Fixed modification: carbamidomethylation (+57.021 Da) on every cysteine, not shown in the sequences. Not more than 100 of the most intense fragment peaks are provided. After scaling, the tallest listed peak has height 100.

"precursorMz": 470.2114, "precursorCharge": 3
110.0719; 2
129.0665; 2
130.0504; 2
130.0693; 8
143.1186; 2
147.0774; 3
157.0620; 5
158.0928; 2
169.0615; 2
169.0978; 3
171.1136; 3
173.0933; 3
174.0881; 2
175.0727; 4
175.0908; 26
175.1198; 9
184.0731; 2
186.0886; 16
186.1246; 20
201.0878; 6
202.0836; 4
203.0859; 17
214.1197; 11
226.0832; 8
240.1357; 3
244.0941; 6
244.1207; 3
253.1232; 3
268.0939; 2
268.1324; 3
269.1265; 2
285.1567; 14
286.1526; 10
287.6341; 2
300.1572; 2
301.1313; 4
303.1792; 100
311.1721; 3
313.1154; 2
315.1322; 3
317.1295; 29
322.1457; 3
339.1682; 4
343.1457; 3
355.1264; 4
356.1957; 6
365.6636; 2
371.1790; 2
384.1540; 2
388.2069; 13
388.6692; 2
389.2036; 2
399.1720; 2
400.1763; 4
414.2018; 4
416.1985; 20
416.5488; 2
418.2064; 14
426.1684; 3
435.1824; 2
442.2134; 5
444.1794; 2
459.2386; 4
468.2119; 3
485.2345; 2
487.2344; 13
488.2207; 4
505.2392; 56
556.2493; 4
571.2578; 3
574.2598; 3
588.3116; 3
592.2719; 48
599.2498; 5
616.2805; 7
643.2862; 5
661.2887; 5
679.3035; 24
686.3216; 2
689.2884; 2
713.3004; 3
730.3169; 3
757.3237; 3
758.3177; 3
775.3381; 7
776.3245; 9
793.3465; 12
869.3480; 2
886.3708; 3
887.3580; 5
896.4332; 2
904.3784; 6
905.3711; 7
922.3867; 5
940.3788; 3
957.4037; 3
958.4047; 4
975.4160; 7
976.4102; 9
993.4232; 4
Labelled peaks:
VA-CO internal	143.1186
SS-CO internal	147.0774
SS-H2O internal	157.0620
y1-NH3	158.0928
VA internal	171.1136
AE-CO internal	173.0933
NS-CO internal	174.0881
SS internal	175.0727
a2	175.0908
y1	175.1198
NS-H2O internal	184.0731
AN internal	186.0886
NV-CO internal	186.1246
AE internal	201.0878
NS internal	202.0836
b2	203.0859
NV internal	214.1197
EN-H2O internal	226.0832
EN internal	244.0941
y4-H2O^2+	244.1207
y4^2+	253.1232
ANV internal	285.1567
y2-NH3	286.1526
y5-H2O^2+	287.6341
VAE internal	300.1572
y2	303.1792
AEN internal	315.1322
b3	317.1295
ANVA internal	356.1957
b4-NH3	399.1720
NVAE internal	414.2018
b4	416.1985
y3	418.2064
a5	459.2386
b5	487.2344
y4	505.2392
y5-H2O	574.2598
y5	592.2719
b6-NH3	599.2498
b6	616.2805
y6-H2O	661.2887
y6	679.3035
b7-NH3	713.3004
b7	730.3169
y7-H2O	775.3381
y7-NH3	776.3245
y7	793.3465
b9-H2O	886.3708
b9-NH3	887.3580
y8-NH3	905.3711
y8	922.3867
y9-H2O	975.4160
y9-NH3	976.4102
y9	993.4232
Best match: MANVAENSSSDQR - 0.99
Bonds covered: 11 of 12
Protein: Bone morphogenetic protein 7 (BMP7, P18075)
Location: 315-327
Neutral mass: 1407.612 Da
Order not fixed by the main ion series: M1-A2

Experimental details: Sample organism: Homo sapiens. Digestion: trypsin. Fragmentation type: HCD.